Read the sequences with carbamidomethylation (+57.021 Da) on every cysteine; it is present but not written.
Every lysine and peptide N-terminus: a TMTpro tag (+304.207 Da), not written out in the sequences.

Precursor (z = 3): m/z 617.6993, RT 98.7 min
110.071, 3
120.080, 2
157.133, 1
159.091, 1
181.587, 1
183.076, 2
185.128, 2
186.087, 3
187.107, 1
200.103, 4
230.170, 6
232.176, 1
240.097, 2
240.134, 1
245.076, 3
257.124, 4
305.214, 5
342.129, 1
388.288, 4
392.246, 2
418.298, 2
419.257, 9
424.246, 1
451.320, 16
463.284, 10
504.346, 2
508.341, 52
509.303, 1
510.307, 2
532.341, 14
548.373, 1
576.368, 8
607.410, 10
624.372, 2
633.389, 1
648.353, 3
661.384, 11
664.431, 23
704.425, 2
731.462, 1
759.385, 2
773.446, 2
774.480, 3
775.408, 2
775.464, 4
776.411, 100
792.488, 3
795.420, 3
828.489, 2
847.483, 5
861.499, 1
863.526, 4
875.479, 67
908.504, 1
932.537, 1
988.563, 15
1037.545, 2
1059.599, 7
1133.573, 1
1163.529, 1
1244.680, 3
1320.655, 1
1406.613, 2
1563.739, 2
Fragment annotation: 451.320 is y1, 508.341 is y2, 607.410 is y3, 664.431 is y4, 792.488 is y5, 863.526 is y6, 419.257 is b1, 532.341 is b2, 661.384 is b3, 776.411 is b4, 875.479 is b5, 988.563 is b6, 1059.599 is b7, 1244.680 is b9, 775.464 is y5-NH3, 759.385 is b4-NH3, 504.346 is a2, 633.389 is a3, 847.483 is a5, 157.133 is IA-CO internal, 185.128 is IA internal, 186.087 is QG internal, 200.103 is AQ internal, 245.076 is ED internal, 257.124 is AQG internal, 305.214 is intact tag
Best match: NIEDVIAQGVGK [firm, 99%]
Modifications: only the fixed ones; Elemental formula: C69[13C]14H141N17[15N]4O25; Mass error: +0.1 ppm; Explained intensity: 81%; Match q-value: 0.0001; Measured neutral mass: 1850.076 Da

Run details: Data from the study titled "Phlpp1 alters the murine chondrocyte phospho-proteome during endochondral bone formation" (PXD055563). The sample derives from Mus musculus. Recorded for this sample: material: chondrocytes; extract: total protein (unenriched); fraction: 08. The proteins underwent trypsin digestion. Source instrument: Orbitrap Fusion Lumos.